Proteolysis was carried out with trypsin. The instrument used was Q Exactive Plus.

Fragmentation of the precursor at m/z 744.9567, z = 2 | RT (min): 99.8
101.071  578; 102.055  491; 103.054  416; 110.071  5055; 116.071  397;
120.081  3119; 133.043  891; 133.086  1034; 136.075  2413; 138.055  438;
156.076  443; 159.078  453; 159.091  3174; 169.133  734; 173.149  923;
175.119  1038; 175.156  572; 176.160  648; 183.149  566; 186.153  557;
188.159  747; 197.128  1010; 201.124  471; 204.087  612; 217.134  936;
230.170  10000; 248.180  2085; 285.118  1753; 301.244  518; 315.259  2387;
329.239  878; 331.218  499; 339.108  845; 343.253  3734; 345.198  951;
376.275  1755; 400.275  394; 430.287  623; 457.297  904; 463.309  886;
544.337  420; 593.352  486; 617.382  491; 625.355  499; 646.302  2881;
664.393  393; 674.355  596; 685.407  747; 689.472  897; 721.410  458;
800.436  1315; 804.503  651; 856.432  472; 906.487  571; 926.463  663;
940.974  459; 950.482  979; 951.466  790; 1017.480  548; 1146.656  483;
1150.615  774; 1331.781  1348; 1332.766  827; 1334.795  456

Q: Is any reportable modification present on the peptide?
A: Yes. Reportable: a TMT 6/10/11-plex tag on the N-terminus and a TMT 6/10/11-plex tag on K9.

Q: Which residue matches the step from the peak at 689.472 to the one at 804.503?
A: The separation is 115.031, consistent with aspartate (D) at residue mass 115.027.

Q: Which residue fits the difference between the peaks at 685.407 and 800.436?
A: Subtraction gives 115.029, which matches the residue mass of aspartate (D) (115.027).

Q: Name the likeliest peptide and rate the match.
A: [TMT6plex]-INIDDLLSK[TMT6plex], firm

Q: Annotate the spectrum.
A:
230.170	tag ion
343.253	b(1)
315.259	a(1)
376.275	y(1)
800.436	b(5)
457.297	b(2)
689.472	y(4)
463.309	y(2)
685.407	b(4)
804.503	y(5)
1146.656	y(8)

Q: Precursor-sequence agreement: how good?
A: theoretical_mz=744.9555; error=+1.6 ppm.